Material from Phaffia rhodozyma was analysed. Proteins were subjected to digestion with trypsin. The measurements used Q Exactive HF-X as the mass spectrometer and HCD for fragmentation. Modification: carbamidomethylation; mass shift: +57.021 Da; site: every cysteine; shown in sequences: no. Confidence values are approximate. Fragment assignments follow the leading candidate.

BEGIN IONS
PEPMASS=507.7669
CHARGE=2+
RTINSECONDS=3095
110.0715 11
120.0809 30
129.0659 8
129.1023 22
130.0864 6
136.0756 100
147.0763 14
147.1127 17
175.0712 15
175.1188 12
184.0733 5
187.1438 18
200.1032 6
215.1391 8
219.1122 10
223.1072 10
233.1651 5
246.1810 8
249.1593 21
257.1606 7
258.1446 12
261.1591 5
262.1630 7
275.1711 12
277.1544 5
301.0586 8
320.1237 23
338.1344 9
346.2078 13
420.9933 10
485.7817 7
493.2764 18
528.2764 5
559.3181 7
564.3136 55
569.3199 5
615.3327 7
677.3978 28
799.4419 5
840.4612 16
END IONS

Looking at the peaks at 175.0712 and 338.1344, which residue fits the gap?
The gap equals 163.0632 and corresponds to tyrosine (Y), which has a residue mass of 163.0633.

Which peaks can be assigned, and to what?
147.1127 is y1, 275.1711 is y2, 346.2078 is y3, 493.2764 is y4, 564.3136 is y5, 677.3978 is y6, 840.4612 is y7, 175.0712 is b2, 338.1344 is b3, 129.1023 is y1-H2O, 130.0864 is y1-NH3, 257.1606 is y2-H2O, 258.1446 is y2-NH3, 320.1237 is b3-H2O, 147.0763 is a2, 200.1032 is int. AQ, 219.1122 is int. AF, 249.1593 is int. YI-CO, 277.1544 is int. YI, 120.0809 is immonium F, 136.0756 is immonium Y

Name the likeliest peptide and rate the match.
- SSYIAFAQK (99%)

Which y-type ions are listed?
y1, y2, y3, y4, y5, y6 and y7.

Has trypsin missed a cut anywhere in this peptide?
No site was missed.

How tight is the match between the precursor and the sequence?
Theory gives m/z 507.7664; the error is then +1.0 ppm.